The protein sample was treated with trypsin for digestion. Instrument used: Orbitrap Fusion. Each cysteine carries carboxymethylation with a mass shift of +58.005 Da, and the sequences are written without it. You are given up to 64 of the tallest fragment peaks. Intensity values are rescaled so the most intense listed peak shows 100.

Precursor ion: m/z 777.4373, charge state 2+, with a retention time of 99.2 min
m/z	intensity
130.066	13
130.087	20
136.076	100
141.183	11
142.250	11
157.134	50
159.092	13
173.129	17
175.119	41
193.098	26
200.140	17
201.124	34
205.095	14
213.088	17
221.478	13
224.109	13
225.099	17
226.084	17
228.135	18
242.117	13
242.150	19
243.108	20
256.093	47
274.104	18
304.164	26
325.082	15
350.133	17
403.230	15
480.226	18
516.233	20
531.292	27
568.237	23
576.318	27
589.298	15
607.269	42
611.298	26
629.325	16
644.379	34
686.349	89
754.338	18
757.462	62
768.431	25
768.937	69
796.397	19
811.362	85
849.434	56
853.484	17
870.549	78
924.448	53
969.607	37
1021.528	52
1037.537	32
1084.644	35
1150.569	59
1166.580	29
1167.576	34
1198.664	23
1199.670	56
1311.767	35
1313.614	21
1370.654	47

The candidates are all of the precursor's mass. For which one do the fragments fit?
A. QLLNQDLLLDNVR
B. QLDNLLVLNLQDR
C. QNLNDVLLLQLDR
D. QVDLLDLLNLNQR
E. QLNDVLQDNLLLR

C, that is, QNLNDVLLLQLDR.

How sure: secure, 99%
Peak labels: 175.119 = y1, 225.099 = b2-H2O, 226.084 = b2-NH3, 243.108 = b2, 403.230 = y3, 531.292 = y4, 568.237 = b5-NH3, 644.379 = y5, 757.462 = y6, 768.431 = prec-H2O(2+), 768.937 = prec-NH3(2+), 870.549 = y7, 969.607 = y8, 1084.644 = y9, 1198.664 = y10, 1311.767 = y11